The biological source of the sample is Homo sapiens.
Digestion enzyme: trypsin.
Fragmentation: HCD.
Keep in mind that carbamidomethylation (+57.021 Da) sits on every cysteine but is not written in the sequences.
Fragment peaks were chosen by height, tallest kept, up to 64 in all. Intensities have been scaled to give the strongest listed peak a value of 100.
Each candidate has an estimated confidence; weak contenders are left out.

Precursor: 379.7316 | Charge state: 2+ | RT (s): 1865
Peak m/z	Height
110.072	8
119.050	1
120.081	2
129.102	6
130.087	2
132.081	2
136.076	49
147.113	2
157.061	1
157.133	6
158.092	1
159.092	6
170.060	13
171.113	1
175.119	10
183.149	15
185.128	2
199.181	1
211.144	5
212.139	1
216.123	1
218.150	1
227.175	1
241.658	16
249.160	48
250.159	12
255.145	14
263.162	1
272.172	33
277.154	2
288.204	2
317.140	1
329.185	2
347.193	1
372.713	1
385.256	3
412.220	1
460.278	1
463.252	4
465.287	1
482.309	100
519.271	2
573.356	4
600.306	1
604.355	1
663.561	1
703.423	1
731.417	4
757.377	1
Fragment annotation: 136.076 = immonium Y, 158.092 = y1-NH3, 175.119 = y1, 183.149 = int IP-CO, 211.144 = int IP, 241.658 = y4^2, 249.160 = a2, 255.145 = y2-NH3, 272.172 = y2, 277.154 = b2, 385.256 = y3, 465.287 = y4-NH3, 482.309 = y4
What it could be:
  YIPIPR (probable)
Modifications: none
Precursor mass error: -0.0 ppm
Share of listed intensity explained: 74%
Residues whose order the peaks leave open: Y1-I2